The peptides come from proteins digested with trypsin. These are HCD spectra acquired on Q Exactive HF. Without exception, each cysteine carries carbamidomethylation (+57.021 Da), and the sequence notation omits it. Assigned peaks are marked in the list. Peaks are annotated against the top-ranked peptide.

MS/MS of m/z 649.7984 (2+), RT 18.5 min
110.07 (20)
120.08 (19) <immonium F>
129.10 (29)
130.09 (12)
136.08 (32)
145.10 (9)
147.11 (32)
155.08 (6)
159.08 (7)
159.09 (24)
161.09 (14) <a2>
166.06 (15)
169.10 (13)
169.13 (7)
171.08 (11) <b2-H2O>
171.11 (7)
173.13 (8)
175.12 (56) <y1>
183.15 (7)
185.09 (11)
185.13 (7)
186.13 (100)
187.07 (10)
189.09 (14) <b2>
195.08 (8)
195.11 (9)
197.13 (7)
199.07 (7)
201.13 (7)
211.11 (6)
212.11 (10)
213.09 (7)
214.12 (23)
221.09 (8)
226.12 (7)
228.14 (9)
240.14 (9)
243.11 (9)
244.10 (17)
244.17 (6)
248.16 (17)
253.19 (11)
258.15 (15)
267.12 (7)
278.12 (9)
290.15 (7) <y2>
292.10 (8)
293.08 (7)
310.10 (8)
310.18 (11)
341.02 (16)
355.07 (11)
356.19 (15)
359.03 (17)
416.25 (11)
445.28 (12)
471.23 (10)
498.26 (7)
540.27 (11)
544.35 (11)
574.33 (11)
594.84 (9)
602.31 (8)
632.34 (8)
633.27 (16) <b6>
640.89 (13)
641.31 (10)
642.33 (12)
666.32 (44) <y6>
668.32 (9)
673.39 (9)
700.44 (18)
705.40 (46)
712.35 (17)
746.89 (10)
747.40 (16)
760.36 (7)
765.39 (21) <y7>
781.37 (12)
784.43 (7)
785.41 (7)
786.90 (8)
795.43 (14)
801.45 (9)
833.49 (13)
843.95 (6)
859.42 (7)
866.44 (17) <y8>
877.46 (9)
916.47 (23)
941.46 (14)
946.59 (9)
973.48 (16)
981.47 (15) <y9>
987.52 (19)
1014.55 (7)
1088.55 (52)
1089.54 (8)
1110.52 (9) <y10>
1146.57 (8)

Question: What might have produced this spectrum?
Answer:
* TSEDTVGTFADR	0.99

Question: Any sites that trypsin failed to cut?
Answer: Count: 0.

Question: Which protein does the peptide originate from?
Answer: Protein Shroom2 (SHROOM2, Q13796), residues 786 to 797.

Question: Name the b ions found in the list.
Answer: b2 and b6.